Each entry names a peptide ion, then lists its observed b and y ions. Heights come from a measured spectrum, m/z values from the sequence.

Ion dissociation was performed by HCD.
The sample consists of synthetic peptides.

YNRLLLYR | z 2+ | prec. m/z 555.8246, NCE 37
175.119[1.00] <y1>
278.114[0.15] <b2>
338.182[0.21] <y2>
417.271[0.10] <y6++>
434.215[0.21] <b3>
451.266[0.34] <y3>
474.293[0.10] <y7++>
564.350[0.57] <y4>
660.383[0.39] <b5>
677.434[0.63] <y5>
773.467[0.62] <b6>
936.530[0.22] <b7>

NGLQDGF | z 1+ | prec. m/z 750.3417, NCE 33
166.086[0.11] <y1>
172.072[0.56] <b2>
223.108[0.23] <y2>
285.156[1.00] <b3>
413.214[0.09] <b4>
466.193[0.23] <y4>
528.241[0.05] <b5>
579.277[0.06] <y5>

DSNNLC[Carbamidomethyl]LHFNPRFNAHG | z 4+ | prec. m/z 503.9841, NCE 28
203.066[0.28] <b2>
213.098[0.13] <y2>
317.109[0.02] <b3>
399.528[0.08] <y10+++>
399.704[0.03] <y7++>
431.152[0.03] <b4>
437.223[0.21] <y11+++>
456.725[0.06] <y8++>
490.567[0.51] <y12+++>
528.261[0.53] <y13+++>
530.260[0.19] <y9++>
566.276[0.53] <y14+++>
598.789[0.32] <y10++>
604.290[1.00] <y15+++>
633.301[0.17] <y16+++>
655.331[0.25] <y11++>
735.346[0.37] <y12++>
791.888[0.15] <y13++>

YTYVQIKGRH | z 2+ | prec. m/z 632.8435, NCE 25
156.077[0.56] <y1>
265.118[0.41] <b2>
369.199[0.65] <y3>
419.256[0.22] <y7++>
428.182[0.39] <b3>
497.294[0.61] <y4>
500.788[0.90] <y8++>
527.250[0.29] <b4>
551.312[0.45] <y9++>
555.309[0.29] <b9++>
610.378[0.57] <y5>
655.309[0.21] <b5>
738.437[1.00] <y6>
768.393[0.12] <b6>
837.505[0.38] <y7>
1000.569[0.30] <y8>
1109.610[0.28] <b9>

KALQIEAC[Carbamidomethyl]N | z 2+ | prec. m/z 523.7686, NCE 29
133.061[1.00] <y1>
200.139[0.06] <b2>
277.687[0.03] <b5++>
293.091[0.64] <y2>
313.223[0.20] <b3>
342.208[0.24] <b6++>
364.129[0.16] <y3>
377.727[0.18] <b7++>
441.282[0.23] <b4>
457.742[0.03] <b8++>
493.171[0.10] <y4>
554.366[0.57] <b5>
606.255[0.08] <y5>
683.409[0.67] <b6>
734.314[0.02] <y6>
754.446[0.80] <b7>
914.476[0.55] <b8>